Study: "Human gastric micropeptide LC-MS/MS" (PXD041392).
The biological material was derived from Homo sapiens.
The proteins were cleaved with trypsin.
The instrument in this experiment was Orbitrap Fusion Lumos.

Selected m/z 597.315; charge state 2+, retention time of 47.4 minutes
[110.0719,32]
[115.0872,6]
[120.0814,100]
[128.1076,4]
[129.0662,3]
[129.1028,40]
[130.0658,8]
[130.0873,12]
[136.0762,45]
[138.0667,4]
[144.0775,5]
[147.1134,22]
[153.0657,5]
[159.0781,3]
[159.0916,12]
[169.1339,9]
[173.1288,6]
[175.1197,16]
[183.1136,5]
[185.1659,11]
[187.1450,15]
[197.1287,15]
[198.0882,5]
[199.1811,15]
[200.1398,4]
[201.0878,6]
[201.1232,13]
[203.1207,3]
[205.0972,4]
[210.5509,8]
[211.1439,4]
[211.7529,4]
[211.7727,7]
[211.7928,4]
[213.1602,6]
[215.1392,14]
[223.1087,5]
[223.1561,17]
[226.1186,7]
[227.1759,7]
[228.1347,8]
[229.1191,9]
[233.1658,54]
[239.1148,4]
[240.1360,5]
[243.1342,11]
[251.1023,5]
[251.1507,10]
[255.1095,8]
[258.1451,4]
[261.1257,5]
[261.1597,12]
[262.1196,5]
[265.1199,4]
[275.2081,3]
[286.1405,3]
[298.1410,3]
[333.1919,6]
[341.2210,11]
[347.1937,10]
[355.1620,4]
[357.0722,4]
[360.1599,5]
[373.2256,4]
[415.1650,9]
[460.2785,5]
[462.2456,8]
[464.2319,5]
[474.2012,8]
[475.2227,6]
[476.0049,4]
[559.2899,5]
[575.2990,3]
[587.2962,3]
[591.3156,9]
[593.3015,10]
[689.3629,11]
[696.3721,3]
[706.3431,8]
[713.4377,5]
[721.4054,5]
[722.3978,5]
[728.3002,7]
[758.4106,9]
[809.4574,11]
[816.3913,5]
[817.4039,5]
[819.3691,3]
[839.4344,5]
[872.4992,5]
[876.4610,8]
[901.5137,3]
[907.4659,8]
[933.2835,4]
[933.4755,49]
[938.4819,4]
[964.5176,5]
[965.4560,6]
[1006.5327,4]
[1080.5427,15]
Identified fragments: 147.1134: y1, 347.1937: y3, 460.2785: y4, 591.3156: y5, 706.3431: y6, 876.4610: y8, 933.4755: y9, 1080.5427: y10, 261.1597: b2, 129.1028: y1-H2O, 130.0873: y1-NH3, 258.1451: y2-H2O, 233.1658: a2, 228.1347: GGL internal, 262.1196: FGG internal, 286.1405: GLD internal, 360.1599: LDM internal, 120.0814: imm. F
Call: IFGGLDMLAEK
Confidence: 99%
Close rivals: -
Modified residues: none
Calculated monoisotopic mass: 1192.6162 Da
Matched intensity: 38%
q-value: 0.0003